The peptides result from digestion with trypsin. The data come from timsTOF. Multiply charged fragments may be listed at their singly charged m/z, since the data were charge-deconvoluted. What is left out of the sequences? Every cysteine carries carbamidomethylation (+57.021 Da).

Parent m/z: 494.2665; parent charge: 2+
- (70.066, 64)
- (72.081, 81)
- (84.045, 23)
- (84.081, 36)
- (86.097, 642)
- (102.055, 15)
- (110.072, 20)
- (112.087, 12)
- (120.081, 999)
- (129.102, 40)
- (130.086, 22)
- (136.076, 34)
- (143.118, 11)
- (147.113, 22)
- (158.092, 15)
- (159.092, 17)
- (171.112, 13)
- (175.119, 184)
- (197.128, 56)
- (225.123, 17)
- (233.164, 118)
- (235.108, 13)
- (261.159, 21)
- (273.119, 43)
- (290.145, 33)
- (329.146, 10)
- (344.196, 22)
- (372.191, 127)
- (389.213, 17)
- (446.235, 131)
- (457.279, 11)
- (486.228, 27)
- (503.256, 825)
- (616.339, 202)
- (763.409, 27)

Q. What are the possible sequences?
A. [Gln->pyro-Glu]-QIFLGGVDR
Probability correct: 99%

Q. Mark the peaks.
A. 72.081 is immonium V, 84.045 is a1, 86.097 is immonium L/I, 112.087 is immonium R-NH3, 120.081 is immonium F, 143.118 is internal LG-CO, 158.092 is y1-NH3, 171.112 is internal LG, 175.119 is y1, 197.128 is a2, 225.123 is b2, 233.164 is internal IF-CO, 261.159 is internal IF, 273.119 is y2-NH3, 290.145 is y2, 329.146 is internal GGVD, 344.196 is a3, 372.191 is b3, 389.213 is y3, 446.235 is y4, 486.228 is y5-NH3, 503.256 is y5, 616.339 is y6, 763.409 is y7